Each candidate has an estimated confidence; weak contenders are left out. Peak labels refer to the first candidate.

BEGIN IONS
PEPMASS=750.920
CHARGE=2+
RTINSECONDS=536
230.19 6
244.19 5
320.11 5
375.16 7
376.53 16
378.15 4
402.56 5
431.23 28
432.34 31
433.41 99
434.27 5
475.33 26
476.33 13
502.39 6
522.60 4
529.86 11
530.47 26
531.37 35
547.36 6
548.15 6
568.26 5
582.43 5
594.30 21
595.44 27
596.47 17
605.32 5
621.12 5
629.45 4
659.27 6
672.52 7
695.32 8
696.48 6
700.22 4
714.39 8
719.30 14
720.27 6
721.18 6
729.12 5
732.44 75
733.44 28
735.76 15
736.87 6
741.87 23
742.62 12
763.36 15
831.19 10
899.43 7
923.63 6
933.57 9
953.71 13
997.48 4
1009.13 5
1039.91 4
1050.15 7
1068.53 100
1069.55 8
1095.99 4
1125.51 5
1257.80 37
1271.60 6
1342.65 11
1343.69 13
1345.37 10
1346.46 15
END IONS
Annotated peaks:
y1 +K[TMT6plex]	376.53
y2 +G	433.41
y5 +SQD	763.36
y7 +AV	933.57
y10 +PLN	1257.80
y10 2+	629.45
b2 +SR	244.19
b5 +PLN	568.26
b9	953.71
b10 +D	1068.53
b11 +G	1125.51
y3-H2O	530.47
y3-NH3	531.37
precursor-H2O 2+	741.87
y2 13C	434.27
b10 13C	1069.55
Putative peptide: SRPLNAVSQDGK[TMT6plex] - very strong, 99%
Calculated monoisotopic mass: 1499.8259 Da
Bonds covered: 6 of 11
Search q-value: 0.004

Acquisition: The study's record names Homo sapiens and Mus musculus. The study asks how the CTLH (GID) ubiquitin ligase complex, directed by YPEL5, eliminates RNA-regulatory proteins during late erythropoiesis. These runs are the 12 basic reversed-phase fractions of one TMT-multiplexed proteomics experiment on sorted blood reticulocytes, apparently comparing mice deficient in UBE2H or MAEA (CTLH pathway components) with controls. Sample details: material: sorted blood reticulocytes; method: TMT multiplexed, SPS-MS3 with FAIMS; fraction: BPRP fraction 07. The proteins had been digested by trypsin. Fragmented by CID. Fragments were measured at unit resolution, so match them within 0.5 m/z.